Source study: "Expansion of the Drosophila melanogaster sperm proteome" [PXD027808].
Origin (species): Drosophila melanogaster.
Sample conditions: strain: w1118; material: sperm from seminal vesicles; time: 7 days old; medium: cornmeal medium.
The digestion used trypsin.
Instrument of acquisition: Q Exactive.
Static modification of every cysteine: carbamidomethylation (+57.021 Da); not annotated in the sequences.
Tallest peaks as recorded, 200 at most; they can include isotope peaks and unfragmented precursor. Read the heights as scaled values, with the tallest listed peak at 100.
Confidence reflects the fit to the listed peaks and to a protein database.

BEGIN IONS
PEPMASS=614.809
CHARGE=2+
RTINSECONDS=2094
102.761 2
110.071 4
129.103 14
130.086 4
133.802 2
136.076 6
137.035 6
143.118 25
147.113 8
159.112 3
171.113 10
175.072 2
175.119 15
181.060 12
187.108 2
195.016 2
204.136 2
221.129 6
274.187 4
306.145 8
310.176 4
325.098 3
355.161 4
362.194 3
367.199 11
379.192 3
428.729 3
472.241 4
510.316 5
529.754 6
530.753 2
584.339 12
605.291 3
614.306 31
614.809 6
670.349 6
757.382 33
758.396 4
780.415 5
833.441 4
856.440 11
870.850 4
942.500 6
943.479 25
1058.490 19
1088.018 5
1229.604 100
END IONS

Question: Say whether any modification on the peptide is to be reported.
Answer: No reportable modification.

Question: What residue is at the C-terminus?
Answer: The residue is arginine (R).

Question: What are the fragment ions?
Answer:
175.119,y1
274.187,y2
510.316,y4
670.349,y5
757.382,y6
379.192,y6^2
856.440,y7
428.729,y7^2
943.479,y8
1058.490,y9
529.754,y9^2
171.113,b2
472.241,b5
355.161,b4-H2O
143.118,a2
614.809,prec^2
159.112,internal SV-CO
187.108,internal SV
110.071,imm H

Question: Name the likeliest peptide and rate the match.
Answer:
1) AVDSVSCHVVR | 0.99

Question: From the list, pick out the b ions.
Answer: b2 and b5.

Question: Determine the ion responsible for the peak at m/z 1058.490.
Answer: Ion: y9. m/z: 1058.490. Corresponds to the last 9 residues (DSVSCHVVR), charge 1+.

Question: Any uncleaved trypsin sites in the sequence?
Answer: No site was missed.

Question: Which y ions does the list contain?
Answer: y1, y2, y4, y5, y6, y7, y8 and y9.